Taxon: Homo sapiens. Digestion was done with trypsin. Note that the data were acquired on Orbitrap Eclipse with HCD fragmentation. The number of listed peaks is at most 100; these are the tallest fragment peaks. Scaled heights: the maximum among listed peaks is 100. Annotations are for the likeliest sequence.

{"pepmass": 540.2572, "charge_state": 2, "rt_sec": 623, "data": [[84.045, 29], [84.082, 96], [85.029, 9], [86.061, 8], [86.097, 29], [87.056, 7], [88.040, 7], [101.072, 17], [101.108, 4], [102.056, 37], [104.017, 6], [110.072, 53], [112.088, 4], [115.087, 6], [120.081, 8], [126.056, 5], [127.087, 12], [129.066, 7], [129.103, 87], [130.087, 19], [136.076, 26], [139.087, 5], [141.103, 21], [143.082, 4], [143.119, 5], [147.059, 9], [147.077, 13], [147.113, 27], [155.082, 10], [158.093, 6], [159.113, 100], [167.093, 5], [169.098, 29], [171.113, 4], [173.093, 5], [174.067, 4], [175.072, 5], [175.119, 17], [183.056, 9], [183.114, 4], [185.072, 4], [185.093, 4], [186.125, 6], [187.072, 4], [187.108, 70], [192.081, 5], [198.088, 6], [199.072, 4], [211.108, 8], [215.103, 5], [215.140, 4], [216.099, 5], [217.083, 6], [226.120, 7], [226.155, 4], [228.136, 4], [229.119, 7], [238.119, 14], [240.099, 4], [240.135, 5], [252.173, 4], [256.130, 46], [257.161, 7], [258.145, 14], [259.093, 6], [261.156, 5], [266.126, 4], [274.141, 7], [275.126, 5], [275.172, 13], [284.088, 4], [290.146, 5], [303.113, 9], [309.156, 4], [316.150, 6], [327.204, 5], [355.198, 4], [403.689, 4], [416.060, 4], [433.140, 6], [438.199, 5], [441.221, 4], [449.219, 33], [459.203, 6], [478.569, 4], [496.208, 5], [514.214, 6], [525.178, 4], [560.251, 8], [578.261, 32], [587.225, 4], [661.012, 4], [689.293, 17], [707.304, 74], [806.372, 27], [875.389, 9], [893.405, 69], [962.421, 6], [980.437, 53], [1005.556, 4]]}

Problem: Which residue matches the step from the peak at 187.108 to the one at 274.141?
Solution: Difference 87.033, in line with serine (S) (residue mass 87.032).

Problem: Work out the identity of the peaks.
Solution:
- 147.113: y1 +K
- 275.172: y2 +Q
- 449.219: y3 +C(pam)
- 578.261: y4 +E
- 707.304: y5 +E
- 806.372: y6 +V
- 403.689: y6^2
- 893.405: y7 +S
- 980.437: y8 +S
- 187.108: b2 +VS
- 274.141: b3 +S
- 129.103: y1-H2O
- 130.087: y1-NH3
- 257.161: y2-H2O
- 258.145: y2-NH3
- 560.251: y4-H2O
- 689.293: y5-H2O
- 875.389: y7-H2O
- 438.199: y7-H2O^2
- 962.421: y8-H2O
- 169.098: b2-H2O
- 256.130: b3-H2O
- 355.198: b4-H2O
- 159.113: a2
- 147.077: SS-CO internal
- 175.072: SS internal
- 211.108: VE-H2O internal
- 229.119: VE internal
- 259.093: EE internal
- 303.113: C(pam)Q internal
- 316.150: SVE internal
- 433.140: EEC(pam) internal
- 84.045: imm(E-H2O)
- 84.082: imm(K-NH3)
- 101.072: imm(Q)
- 101.108: imm(K)
- 102.056: imm(E)

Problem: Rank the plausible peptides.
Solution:
  VSSVEEC(pam)QK - good

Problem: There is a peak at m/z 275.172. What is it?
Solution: m/z 275.172: y2, the last 2 residues (QK), charge 1+.

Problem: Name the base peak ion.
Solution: That's a2 at m/z 159.113, in other words the first 2 residues (VS), charge 1+, minus CO.

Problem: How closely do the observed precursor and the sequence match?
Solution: The mass error is +3.1 ppm, as the calculated m/z is 540.2555.